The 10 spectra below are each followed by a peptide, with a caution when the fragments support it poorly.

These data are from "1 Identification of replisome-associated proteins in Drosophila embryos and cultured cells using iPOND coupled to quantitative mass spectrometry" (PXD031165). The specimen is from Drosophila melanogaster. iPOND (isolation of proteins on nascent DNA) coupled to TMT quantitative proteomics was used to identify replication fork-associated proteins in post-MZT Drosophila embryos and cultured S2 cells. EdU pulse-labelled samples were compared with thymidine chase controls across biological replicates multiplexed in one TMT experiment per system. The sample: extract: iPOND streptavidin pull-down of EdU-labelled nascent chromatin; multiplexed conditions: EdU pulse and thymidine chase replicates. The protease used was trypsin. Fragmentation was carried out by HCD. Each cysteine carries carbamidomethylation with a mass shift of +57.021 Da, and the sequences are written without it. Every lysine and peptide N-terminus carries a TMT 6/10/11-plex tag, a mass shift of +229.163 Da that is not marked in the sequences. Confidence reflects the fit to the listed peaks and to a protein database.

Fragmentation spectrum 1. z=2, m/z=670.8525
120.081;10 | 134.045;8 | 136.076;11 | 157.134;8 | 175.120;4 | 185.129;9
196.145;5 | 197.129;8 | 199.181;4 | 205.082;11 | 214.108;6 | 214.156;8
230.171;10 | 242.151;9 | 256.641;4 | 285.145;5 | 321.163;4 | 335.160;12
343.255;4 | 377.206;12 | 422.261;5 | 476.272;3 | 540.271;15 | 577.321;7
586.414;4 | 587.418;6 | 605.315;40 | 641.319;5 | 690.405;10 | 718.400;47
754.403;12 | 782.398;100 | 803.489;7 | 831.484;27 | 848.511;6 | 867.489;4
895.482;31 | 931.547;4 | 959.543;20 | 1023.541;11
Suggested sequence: M[Oxidation]YELIQIAD [confident, 99%]
Molecular formula: C57[13C]4H98N11[15N]O19S; Theoretical neutral mass: 1339.6896 Da; Explained intensity: 71%; Observed mass: 1339.690 Da; Cleavage: one end was not made by the enzyme
Labelled peaks: y1 at 134.045, y2 at 205.082, b1 at 377.206, b2 at 540.271, b4 at 782.398, b5 at 895.482, b6 at 1023.541, b2-CH4SO at 476.272, b3-CH4SO at 605.315, b4-CH4SO at 718.400, b5-CH4SO at 831.484, b6-CH4SO at 959.543, a3 at 641.319, a4 at 754.403, a5 at 867.489, imm. Y at 136.076, whole tag at 230.171

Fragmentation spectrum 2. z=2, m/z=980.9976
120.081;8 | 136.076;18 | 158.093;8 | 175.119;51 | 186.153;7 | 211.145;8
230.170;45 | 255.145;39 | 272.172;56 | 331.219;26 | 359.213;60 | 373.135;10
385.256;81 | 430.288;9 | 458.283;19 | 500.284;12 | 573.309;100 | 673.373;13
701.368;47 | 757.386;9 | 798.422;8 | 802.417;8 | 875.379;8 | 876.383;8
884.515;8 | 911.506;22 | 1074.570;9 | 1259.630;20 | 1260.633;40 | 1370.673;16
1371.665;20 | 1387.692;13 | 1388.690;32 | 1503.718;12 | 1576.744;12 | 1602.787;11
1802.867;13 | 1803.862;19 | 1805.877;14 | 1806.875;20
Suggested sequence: EVDQPLYEQEDIPR isolated at M+1 [confident, 99%]
Molecular formula: C83[13C]4H135N20[15N]O30; Theoretical neutral mass: 1958.9788 Da; Explained intensity: 84%; Observed mass: 1959.981 Da (M+1 peak)
Labelled peaks: y1 at 175.119, y2 at 272.172, y3 at 385.256, y4 at 500.284, y6 at 757.386, y10 at 1259.630, y11 at 1387.692, b1 at 359.213, b2 at 458.283, b3 at 573.309, b4 at 701.368, b5 at 798.422, b6 at 911.506, b7 at 1074.570, y1-NH3 at 158.093, y2-NH3 at 255.145, y11-NH3 at 1370.673, a1 at 331.219, a2 at 430.288, a4 at 673.373, int. PL at 211.145, int. QED at 373.135, imm. Y at 136.076, whole tag at 230.170, y10 13C at 1260.633, y11-NH3 13C at 1371.665, y11 13C at 1388.690

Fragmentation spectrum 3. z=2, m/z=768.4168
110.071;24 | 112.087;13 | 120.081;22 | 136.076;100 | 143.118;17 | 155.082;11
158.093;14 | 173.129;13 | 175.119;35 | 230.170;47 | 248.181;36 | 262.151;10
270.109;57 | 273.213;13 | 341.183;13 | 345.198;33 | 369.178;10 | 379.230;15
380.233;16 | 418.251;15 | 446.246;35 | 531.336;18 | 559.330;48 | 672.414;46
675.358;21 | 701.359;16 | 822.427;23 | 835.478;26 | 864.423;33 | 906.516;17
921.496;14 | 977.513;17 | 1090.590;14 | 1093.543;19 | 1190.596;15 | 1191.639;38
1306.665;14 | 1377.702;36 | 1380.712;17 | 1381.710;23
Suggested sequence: DTLIYAASID[Dehydrated]SR [likely, 75%]; or DTLIYAAS[Dehydrated]IDSR [unlikely, 10%]
Too few site-determining ions to place the modification firmly.
Observed mass: 1534.819 Da
Labelled peaks for the first candidate: y1 at 175.119, y2 at 262.151, y7 at 701.359, y8 at 864.423, y9 at 977.513, y10 at 1090.590, y11 at 1191.639, b1 at 345.198, b2 at 446.246, b3 at 559.330, b4 at 672.414, b5 at 835.478, b6 at 906.516, y1-NH3 at 158.093, a2 at 418.251, a3 at 531.336, int. ASID[Dehydrated] at 369.178, imm. R-NH3 at 112.087, imm. Y at 136.076, whole tag at 230.170

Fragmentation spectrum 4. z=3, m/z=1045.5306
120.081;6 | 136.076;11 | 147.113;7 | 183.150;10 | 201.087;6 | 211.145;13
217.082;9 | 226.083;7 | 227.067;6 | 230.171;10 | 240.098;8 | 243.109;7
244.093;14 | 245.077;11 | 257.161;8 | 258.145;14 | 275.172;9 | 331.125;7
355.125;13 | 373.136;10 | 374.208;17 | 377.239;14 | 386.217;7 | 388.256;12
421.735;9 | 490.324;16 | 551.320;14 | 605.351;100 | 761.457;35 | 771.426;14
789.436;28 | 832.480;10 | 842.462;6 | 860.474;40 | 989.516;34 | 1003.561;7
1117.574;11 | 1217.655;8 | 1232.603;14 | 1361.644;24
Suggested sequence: MSLDLAEQIMEIDVERSYEFEK isolated at M+1 [possible, 60%]
Observed mass: 3133.570 Da (M+1 peak)
Labelled peaks: b5 at 789.436, b6 at 860.474, b7 at 989.516, b8 at 1117.574, b5-H2O at 771.426, b6-H2O at 842.462, b19-H2O^2 at 1232.603, a6 at 832.480, imm. F at 120.081, imm. Y at 136.076, whole tag at 230.171

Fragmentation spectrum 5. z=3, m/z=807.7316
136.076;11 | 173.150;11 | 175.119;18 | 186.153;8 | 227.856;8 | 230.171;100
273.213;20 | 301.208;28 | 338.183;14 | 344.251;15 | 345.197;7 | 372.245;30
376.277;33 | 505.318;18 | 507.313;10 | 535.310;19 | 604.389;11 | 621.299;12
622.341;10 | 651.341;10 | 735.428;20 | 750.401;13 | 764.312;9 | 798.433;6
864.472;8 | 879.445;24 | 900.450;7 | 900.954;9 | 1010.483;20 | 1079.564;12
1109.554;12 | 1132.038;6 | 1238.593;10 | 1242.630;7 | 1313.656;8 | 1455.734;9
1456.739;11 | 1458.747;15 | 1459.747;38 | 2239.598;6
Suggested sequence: DGSCDVSYKVTEPGEYR isolated at M+1 [probable, 85%]
Molecular formula: C98[13C]8H164N24[15N]2O36S; Theoretical neutral mass: 2419.1731 Da; Explained intensity: 29%; Observed mass: 2420.173 Da (M+1 peak)
Labelled peaks: y1 at 175.119, y2 at 338.183, y5 at 621.299, b1 at 345.197, b5 at 764.312, b12^2 at 900.450, imm. Y at 136.076, whole tag at 230.171, b12^2 13C at 900.954

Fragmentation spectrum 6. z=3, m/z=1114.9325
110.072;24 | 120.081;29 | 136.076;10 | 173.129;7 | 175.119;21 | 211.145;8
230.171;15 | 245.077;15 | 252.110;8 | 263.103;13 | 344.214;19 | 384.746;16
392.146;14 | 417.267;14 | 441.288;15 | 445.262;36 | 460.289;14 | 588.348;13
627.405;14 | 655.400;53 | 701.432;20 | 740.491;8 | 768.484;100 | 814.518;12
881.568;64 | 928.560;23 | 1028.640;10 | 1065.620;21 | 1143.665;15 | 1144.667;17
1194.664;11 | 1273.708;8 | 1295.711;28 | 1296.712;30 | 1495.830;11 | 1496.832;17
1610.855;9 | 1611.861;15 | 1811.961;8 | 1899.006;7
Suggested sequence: NTPILIFDEATSSLDSITEHNILQALTR isolated at M+1 [confident, 99%]
Molecular formula: C144[13C]4H242N37[15N]O49; Theoretical neutral mass: 3340.7717 Da; Explained intensity: 91%; Observed mass: 3341.776 Da (M+1 peak)
Labelled peaks: y1 at 175.119, y4 at 460.289, y5 at 588.348, y6 at 701.432, y7 at 814.518, y8 at 928.560, y9 at 1065.620, y10 at 1194.664, y11 at 1295.711, y13 at 1495.830, y14 at 1610.855, b1 at 344.214, b2 at 445.262, b4 at 655.400, b5 at 768.484, b6 at 881.568, b7 at 1028.640, b8 at 1143.665, a2 at 417.267, a4 at 627.405, a5 at 740.491, int. PI at 211.145, int. DE at 245.077, int. HN at 252.110, int. FD at 263.103, int. FDE at 392.146, imm. H at 110.072, imm. F at 120.081, whole tag at 230.171, b8 13C at 1144.667, y11 13C at 1296.712, y13 13C at 1496.832, y14 13C at 1611.861

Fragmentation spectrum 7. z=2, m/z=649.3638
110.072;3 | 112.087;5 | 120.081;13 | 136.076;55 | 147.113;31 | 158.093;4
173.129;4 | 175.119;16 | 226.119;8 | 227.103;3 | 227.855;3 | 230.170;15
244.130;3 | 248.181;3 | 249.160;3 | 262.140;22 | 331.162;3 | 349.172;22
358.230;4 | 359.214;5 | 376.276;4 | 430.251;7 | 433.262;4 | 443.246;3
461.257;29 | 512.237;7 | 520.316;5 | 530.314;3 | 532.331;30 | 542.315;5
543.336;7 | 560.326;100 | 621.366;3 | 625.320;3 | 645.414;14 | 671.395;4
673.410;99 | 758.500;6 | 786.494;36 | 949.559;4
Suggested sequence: no confident match
Observed mass: 1296.713 Da

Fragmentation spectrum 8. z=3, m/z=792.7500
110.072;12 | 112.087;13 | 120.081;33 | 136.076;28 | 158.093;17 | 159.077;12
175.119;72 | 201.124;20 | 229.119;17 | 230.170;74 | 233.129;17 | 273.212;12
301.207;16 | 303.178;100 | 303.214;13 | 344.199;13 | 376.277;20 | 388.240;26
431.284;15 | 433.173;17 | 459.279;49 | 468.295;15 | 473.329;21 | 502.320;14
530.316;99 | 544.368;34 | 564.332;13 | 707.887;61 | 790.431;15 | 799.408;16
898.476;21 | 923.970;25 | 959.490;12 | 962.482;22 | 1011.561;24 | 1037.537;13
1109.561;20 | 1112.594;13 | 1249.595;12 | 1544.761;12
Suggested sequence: ASAAPYGDGTEVLVERLDGAR [confident, 99%]
Molecular formula: C99[13C]4H167N28[15N]O35; Theoretical neutral mass: 2375.2284 Da; Explained intensity: 80%; Observed mass: 2375.228 Da; Cleavage: one end was not made by the enzyme
Labelled peaks: y1 at 175.119, y3 at 303.178, y6^2 at 344.199, y10^2 at 564.332, y13^2 at 707.887, y17^2 at 923.970, y18^2 at 959.490, b1 at 301.207, b2 at 388.240, b3 at 459.279, b4 at 530.316, b6 at 790.431, b8 at 962.482, b11 at 1249.595, b18^2 at 1037.537, y1-NH3 at 158.093, y7-NH3 at 799.408, y8-NH3 at 898.476, y9-NH3 at 1011.561, a1 at 273.212, a3 at 431.284, a4 at 502.320, int. SA at 159.077, int. EV-CO at 201.124, int. EV at 229.119, int. PYGD at 433.173, imm. R-NH3 at 112.087, imm. Y at 136.076, whole tag at 230.170

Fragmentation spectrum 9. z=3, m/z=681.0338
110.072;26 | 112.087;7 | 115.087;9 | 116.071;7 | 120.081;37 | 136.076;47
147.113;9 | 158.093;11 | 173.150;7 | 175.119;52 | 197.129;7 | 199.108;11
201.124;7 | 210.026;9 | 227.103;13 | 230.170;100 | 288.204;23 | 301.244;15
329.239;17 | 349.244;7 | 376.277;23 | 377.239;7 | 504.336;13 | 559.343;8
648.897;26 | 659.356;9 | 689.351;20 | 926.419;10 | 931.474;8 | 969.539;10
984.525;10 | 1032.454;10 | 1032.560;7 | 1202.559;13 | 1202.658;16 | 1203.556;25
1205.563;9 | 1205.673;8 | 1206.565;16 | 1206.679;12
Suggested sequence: MQAEIESYQNLQK isolated at M+1 [likely, 70%]
Observed mass: 2040.080 Da (M+1 peak)
Labelled peaks: y1 at 376.277, y2 at 504.336, b4 at 689.351, b6 at 931.474, imm. Y at 136.076, whole tag at 230.170

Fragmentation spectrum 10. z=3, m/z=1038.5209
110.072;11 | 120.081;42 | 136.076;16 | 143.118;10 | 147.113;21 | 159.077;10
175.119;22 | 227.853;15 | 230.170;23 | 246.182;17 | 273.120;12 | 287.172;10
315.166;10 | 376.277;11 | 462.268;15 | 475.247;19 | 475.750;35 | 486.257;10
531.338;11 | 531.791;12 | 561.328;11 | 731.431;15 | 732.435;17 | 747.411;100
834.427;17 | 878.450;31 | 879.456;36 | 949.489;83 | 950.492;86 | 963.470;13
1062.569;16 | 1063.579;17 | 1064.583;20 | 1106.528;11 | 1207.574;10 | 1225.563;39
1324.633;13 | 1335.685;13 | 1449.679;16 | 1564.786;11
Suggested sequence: SLMSGEEFDVLIIGGGATGAGCALDSVTR isolated at M+1 [probable, 90%]
Molecular formula: C129[13C]4H219N34[15N]O46S2; Theoretical neutral mass: 3111.5419 Da; Explained intensity: 26%; Observed mass: 3112.541 Da (M+1 peak)
Labelled peaks: y1 at 175.119, y4 at 462.268, y11 at 1106.528, y12 at 1207.574, y16 at 1449.679, b3 at 561.328, b6 at 834.427, b7 at 963.470, b9 at 1225.563, b10 at 1324.633, imm. F at 120.081, whole tag at 230.170